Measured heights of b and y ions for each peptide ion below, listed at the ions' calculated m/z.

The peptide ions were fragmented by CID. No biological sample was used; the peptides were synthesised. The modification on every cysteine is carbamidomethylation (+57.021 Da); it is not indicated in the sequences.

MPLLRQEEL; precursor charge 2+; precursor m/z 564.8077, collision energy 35
229.101 2 b2
261.145 2 y2
342.185 14 b3
370.218 2 b6++
434.739 6 b7++
450.761 6 y7++
455.269 5 b4
499.260 100 b8++
518.246 4 y4
611.370 6 b5
674.347 19 y5
739.428 4 b6
787.431 18 y6
868.471 13 b7
900.515 17 y7
997.568 25 y8

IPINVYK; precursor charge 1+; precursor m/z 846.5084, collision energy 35
310.176 12 y2
324.228 4 b3
409.245 11 y3
438.271 31 b4
523.287 59 y4
537.340 100 b5
636.372 23 y5
700.403 61 b6
733.424 71 y6

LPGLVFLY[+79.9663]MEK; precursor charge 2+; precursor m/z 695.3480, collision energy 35
211.144 1 b2
268.166 10 b3
276.155 1 y2
381.250 6 b4
407.196 4 y3
480.318 14 b5
505.227 1 y7++
561.769 1 y8++
590.280 2 y9++
627.386 8 b6
638.806 100 y10++
650.226 14 y4
740.471 5 b7
763.310 15 y5
910.378 71 y6
983.500 4 b8
1009.446 39 y7
1114.541 3 b9
1122.531 4 y8
1179.552 18 y9
1243.583 8 b10
1276.605 2 y10

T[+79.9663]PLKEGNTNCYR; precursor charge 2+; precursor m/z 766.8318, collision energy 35
338.182 1 y2
498.213 3 y3
520.253 2 b4
571.256 37 y9++
612.256 3 y4
627.798 92 y10++
649.296 2 b5
676.325 100 y11++
713.304 3 y5
827.346 1 y6
884.368 7 y7
1013.411 13 y8
1141.505 13 y9

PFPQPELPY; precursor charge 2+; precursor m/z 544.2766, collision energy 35
182.081 33 y1
245.128 7 b2
279.134 62 y2
342.181 5 b3
392.218 15 y3
470.240 85 b4
521.261 100 y4
567.293 6 b5
618.313 99 y5
696.335 14 b6
746.372 2 y6
809.419 74 b7
843.425 7 y7
906.472 42 b8

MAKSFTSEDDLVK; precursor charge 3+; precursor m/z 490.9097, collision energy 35
147.113 13 y1
166.094 2 b3++
203.085 3 b2
209.610 2 b4++
246.181 23 y2
283.144 2 b5++
295.163 6 y5++
331.180 13 b3
333.668 64 b6++
359.265 67 y3
377.184 35 b7++
403.201 100 y7++
418.212 24 b4
441.705 29 b8++
453.724 95 y8++
474.292 55 y4
499.218 12 b9++
527.259 10 y9++
556.732 27 b10++
565.280 55 b5
570.775 17 y10++
589.319 77 y5
613.274 52 b11++
634.822 27 y11++
662.808 66 b12++
666.328 54 b6
670.341 29 y12++
718.362 71 y6
753.360 10 b7
805.394 63 y7
882.403 2 b8
906.441 3 y8
1112.456 1 b10
1225.541 1 b11

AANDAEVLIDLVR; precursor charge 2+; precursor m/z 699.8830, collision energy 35
257.124 2 b3
274.187 9 y2
364.737 12 y6++
372.151 10 b4
387.271 16 y3
443.188 10 b5
502.298 86 y4
514.311 3 y9++
572.231 24 b6
615.382 83 y5
628.846 7 y11++
664.364 17 y12++
671.299 71 b7
728.466 94 y6
784.384 35 b8
827.535 100 y7
897.468 44 b9
956.578 52 y8
1012.495 14 b10
1027.615 18 y9
1125.579 13 b11
1142.642 7 y10
1224.647 14 b12
1256.684 3 y11

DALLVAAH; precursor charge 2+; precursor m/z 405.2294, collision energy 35
156.077 25 y1
187.071 22 b2
199.113 2 y4++
227.114 5 y2
255.655 3 y5++
298.151 26 y3
300.155 68 b3
312.197 25 y6++
347.716 2 y7++
397.219 100 y4
413.239 25 b4
510.303 72 y5
512.308 24 b5
583.345 5 b6
623.388 29 y6
654.382 3 b7

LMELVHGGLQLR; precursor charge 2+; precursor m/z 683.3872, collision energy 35
245.132 4 b2
288.203 2 y2
374.174 15 b3
390.707 9 b7++
416.262 4 y3
440.262 3 y8++
487.258 11 b4
496.804 8 y9++
529.346 2 y4
561.325 15 y10++
586.367 19 y5
626.845 9 y11++
643.389 53 y6
723.386 23 b6
780.448 100 y7
837.429 2 b8
879.516 27 y8
950.513 4 b9
992.600 7 y9
1078.571 4 b10
1121.643 7 y10
1191.655 5 b11

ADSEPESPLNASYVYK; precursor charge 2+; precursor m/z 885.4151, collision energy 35
310.176 4 y2
403.146 5 b4
409.245 3 y3
500.199 2 b5
571.298 1 y10++
572.308 4 y4
629.241 4 b6
659.340 8 y5
684.346 100 y12++
716.273 13 b7
730.377 7 y6
748.867 3 y13++
792.383 5 y14++
844.420 5 y7
926.410 2 b9
1040.453 3 b10
1054.557 36 y9
1111.490 3 b11
1141.589 18 y10
1198.522 3 b12
1270.631 3 y11
1361.586 2 b13
1367.684 50 y12
1460.654 5 b14
1623.717 3 b15

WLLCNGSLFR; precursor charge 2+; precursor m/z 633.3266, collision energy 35
300.171 29 b2
322.187 7 y2
413.255 9 b3
435.271 6 y3
483.745 13 y8++
522.303 6 y4
540.287 3 y9++
573.285 5 b4
579.325 10 y5
687.328 2 b5
693.368 19 y6
744.350 1 b6
853.398 47 y7
944.466 2 b8
966.483 100 y8
1079.567 5 y9
1091.534 4 b9

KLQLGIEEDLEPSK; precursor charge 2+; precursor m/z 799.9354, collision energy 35
234.145 2 y2
242.186 6 b2
331.198 76 y3
370.245 7 b3
460.240 5 y4
483.329 14 b4
540.350 5 b5
573.324 44 y5
615.317 3 y11++
634.840 5 b11++
653.434 19 b6
679.346 3 y12++
683.367 1 b12++
688.351 15 y6
735.888 4 y13++
782.477 21 b7
817.394 14 y7
911.520 11 b8
946.436 36 y8
1026.547 50 b9
1059.520 17 y9
1116.542 71 y10
1139.631 20 b10
1229.626 37 y11
1268.673 100 b11
1357.685 12 y12
1452.758 5 b13
1470.769 17 y13

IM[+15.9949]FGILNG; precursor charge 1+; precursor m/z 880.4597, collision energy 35
261.127 2 b2
303.166 3 y3
408.195 3 b3
465.217 27 b4
473.272 6 y5
578.301 88 b5
620.340 61 y6
691.385 100 b6
767.376 6 y7
805.428 68 b7

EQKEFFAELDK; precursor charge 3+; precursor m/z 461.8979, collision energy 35
147.113 2 y1
252.637 4 y4++
262.140 7 y2
288.155 32 y5++
331.661 1 b5++
361.690 30 y6++
375.224 26 y3
405.195 6 b6++
435.224 19 y7++
440.714 25 b7++
504.266 54 y4
505.235 14 b8++
561.777 2 b9++
563.793 5 y9++
575.304 100 y5
619.290 6 b10++
627.822 5 y10++
662.314 1 b5
722.372 19 y6
809.383 2 b6